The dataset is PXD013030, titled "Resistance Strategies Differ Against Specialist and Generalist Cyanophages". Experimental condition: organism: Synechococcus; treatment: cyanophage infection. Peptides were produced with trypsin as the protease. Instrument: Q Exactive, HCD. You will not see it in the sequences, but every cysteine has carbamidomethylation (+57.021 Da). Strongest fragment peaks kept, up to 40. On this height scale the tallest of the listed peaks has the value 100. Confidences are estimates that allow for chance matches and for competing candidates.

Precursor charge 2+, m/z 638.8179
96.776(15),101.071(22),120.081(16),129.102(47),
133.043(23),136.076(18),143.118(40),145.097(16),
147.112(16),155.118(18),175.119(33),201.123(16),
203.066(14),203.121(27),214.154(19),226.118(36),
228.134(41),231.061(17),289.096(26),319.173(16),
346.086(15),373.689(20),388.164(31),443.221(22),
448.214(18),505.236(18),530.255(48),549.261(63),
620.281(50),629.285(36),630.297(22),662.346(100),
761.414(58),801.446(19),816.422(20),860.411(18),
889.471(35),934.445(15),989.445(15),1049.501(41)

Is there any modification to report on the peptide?
No, none to report.

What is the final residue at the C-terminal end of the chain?
R = arginine.

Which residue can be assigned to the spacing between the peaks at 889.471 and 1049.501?
Taking the difference yields 160.030, in agreement with cysteine (C) with carbamidomethylation, residue mass 160.031.

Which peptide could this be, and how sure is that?
INCQVITESGR (confidence 99%)

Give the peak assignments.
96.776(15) n/a,101.071(22) immonium Q,120.081(16) n/a,129.102(47) n/a,
133.043(23) immonium C(cam),136.076(18) n/a,143.118(40) n/a,145.097(16) n/a,
147.112(16) n/a,155.118(18) n/a,175.119(33) y1,201.123(16) n/a,
203.066(14) n/a,203.121(27) n/a,214.154(19) n/a,226.118(36) n/a,
228.134(41) b2,231.061(17) n/a,289.096(26) int. CQ,319.173(16) y3,
346.086(15) n/a,373.689(20) n/a,388.164(31) b3,443.221(22) n/a,
448.214(18) y4,505.236(18) n/a,530.255(48) n/a,549.261(63) y5,
620.281(50) n/a,629.285(36) n/a,630.297(22) n/a,662.346(100) y6,
761.414(58) y7,801.446(19) n/a,816.422(20) n/a,860.411(18) n/a,
889.471(35) y8,934.445(15) n/a,989.445(15) n/a,1049.501(41) y9